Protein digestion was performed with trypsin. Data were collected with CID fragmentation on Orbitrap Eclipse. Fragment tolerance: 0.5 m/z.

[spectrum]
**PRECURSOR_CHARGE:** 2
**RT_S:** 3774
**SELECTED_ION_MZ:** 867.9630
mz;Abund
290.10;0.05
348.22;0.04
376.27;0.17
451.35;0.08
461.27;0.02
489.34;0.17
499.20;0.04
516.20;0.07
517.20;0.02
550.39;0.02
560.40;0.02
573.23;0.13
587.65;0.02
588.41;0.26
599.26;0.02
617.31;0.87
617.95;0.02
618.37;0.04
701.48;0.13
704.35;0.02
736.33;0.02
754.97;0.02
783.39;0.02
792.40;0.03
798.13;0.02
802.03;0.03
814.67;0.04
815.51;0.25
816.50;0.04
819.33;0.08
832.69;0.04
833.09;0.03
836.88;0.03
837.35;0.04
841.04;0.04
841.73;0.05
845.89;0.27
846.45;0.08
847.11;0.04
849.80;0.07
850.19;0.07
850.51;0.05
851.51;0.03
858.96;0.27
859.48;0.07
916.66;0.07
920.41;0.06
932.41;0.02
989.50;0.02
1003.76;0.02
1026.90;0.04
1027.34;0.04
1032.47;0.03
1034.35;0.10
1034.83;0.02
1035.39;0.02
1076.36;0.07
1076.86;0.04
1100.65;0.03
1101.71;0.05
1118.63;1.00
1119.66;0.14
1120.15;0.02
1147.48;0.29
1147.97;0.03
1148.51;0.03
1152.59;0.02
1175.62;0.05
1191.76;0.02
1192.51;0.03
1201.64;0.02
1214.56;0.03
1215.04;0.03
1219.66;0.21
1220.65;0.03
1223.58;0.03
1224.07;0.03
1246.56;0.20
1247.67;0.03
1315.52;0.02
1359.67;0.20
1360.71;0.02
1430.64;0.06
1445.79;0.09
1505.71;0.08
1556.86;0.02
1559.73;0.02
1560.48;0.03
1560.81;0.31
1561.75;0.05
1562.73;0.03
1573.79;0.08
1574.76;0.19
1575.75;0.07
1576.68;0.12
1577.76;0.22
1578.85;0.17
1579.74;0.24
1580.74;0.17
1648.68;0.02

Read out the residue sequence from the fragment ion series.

Neutral mass 1733.911 Da (precursor m/z 867.9630, 2+).

y series, C-terminal end first, starting from the mass of water plus a proton (19.018):
y2 290.10: +271.08 = possibly D + R (order not shown)
y4 516.20: +226.10 = possibly E + P, or L/I + L/I (order not shown)
y5 617.31: +101.11 = T
y7 819.33: +202.02 = possibly A + M, or D + S, or T + T (order not shown)
y8 920.41: +101.08 = T
y9 1034.35: +113.94 = N
y10 1147.48: +113.13 = L/I
y11 1246.56: +99.08 = V
y12 1359.67: +113.11 = L/I
Delta mass, final y ion to intact peptide (MH+): 375.25 = A with the terminal +304.21

b ladder (N-terminus first), start = proton (1.007):
b1 376.27: +375.26 = A with the terminal +304.21
b2 489.34: +113.07 = L/I
b3 588.41: +99.07 = V
b4 701.48: +113.07 = L/I
b5 815.51: +114.03 = N
b6 916.66: +101.15 = T
b8 1118.63: +201.97 = possibly A + M, or D + S, or T + T (order not shown)
b9 1219.66: +101.03 = T
b11 1445.79: +226.13 = possibly E + P, or L/I + L/I (order not shown)
b12 1560.81: +115.02 = D
From the last b ion to the whole peptide (MH+, less water): 156.10 = R

Together the steps give (tmtpro)-ALVLNT[201.97]T[226.13]DR, with each open stretch written as its mass. Leu and Ile weigh the same, so both are written L.

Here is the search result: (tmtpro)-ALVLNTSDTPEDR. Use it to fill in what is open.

SD weighs 202.059, for the gap of 201.97.
PE weighs 226.095, for the gap of 226.13.
Calculated mass 1733.912 Da; observed 1733.911 Da.

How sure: 0.99
Peaks accounted for: 290.10: y2, 348.22: a1, 376.27: b1, 461.27: a2, 489.34: b2, 499.20: y4-NH3, 516.20: y4, 517.20: y4 iso1, 560.40: a3, 588.41: b3, 599.26: y5-H2O, 617.31: y5, 701.48: b4, 815.51: b5, 816.50: b5 iso1, 819.33: y7, 858.96: p-H2O++, 916.66: b6, 920.41: y8, 1034.35: y9, 1100.65: b8-H2O, 1118.63: b8, 1119.66: b8 iso1, 1147.48: y10, 1201.64: b9-H2O, 1219.66: b9, 1220.65: b9 iso1, 1246.56: y11, 1247.67: y11 iso1, 1359.67: y12, 1360.71: y12 iso1, 1445.79: b11, 1560.81: b12, 1561.75: b12 iso1